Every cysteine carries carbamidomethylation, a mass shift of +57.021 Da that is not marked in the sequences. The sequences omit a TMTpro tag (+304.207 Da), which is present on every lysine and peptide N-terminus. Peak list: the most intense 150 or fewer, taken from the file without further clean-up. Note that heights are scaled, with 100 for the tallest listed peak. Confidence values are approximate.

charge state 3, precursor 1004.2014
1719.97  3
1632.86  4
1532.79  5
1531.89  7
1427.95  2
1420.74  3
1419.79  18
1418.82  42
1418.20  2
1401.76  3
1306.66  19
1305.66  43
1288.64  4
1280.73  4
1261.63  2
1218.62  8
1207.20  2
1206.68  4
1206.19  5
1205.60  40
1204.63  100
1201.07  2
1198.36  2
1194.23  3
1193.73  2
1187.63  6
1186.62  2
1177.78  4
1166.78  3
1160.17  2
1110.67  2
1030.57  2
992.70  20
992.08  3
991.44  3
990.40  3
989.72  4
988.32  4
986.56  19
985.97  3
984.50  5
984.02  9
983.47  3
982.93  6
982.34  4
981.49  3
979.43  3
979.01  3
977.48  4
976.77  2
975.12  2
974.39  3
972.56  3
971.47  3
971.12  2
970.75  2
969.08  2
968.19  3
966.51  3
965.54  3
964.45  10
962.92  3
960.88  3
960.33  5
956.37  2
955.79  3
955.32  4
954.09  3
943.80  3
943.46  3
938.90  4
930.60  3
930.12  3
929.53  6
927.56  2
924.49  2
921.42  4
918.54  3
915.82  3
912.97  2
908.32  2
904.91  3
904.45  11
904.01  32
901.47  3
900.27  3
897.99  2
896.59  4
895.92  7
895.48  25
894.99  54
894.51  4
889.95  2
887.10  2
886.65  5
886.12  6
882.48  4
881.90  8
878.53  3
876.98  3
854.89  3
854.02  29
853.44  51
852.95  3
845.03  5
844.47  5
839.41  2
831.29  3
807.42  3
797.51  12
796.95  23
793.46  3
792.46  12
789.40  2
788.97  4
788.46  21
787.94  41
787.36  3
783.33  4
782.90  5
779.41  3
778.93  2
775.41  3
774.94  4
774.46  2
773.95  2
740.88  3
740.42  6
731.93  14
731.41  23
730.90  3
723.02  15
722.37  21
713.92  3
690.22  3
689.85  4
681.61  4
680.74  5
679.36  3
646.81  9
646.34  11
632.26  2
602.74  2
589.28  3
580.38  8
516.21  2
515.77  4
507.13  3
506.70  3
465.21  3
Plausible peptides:
1. SSTVLHTFNSTILTPVSNNNSGFLR 0.99
Elemental formula: C126[13C]7H213N35[15N]2O42 | Calculated monoisotopic mass: 3009.5844 Da | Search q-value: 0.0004 | Protein: Lysine-specific demethylase 3A (KDM3A, Q9Y4C1) | Position in protein: 862-886 | Neutral mass: 3009.582 Da | Residues the ladder does not order: S1-T3, P15-S17, N19-R25
Peaks accounted for: b3 580.38, b9 2+ 646.34, b4 679.36, b11-H2O 2+ 731.41, b12-H2O 2+ 787.94, b5 792.46, b5 13C 793.46, b12 2+ 796.95, y7 807.42, b13 2+ 853.44, b14-H2O 2+ 894.99, b14 2+ 904.01, y8 921.42, b6 929.53, b7 1030.57, b8 1177.78, y11 1204.63, y11 13C 1205.60, y12 1305.66, y12 13C 1306.66, y13 or b24 2+ 1418.82, y14 1531.89, y14 13C 1532.79, y15 1632.86, y16 1719.97

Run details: Biological source: Homo sapiens. Sample details: strain: Ramos; material: cells; extract: streptavidin enrichment of probe-labelled proteins (protein-directed ABPP); method: TMT multiplex, MS3, Orbitrap; multiplexed conditions: DMSO or competitors FWG-1A, FWG-1B, FWG-2A, FWG-2B (50 µM, 3 h) followed by alkyne probes FWG-3A, FWG-3B, FWG-4A, FWG-4B (10 µM, 1 h); fraction: 01. The proteins underwent trypsin digestion. Method used for fragmentation: CID. Low-resolution MS/MS; allow 0.5 m/z on fragment masses.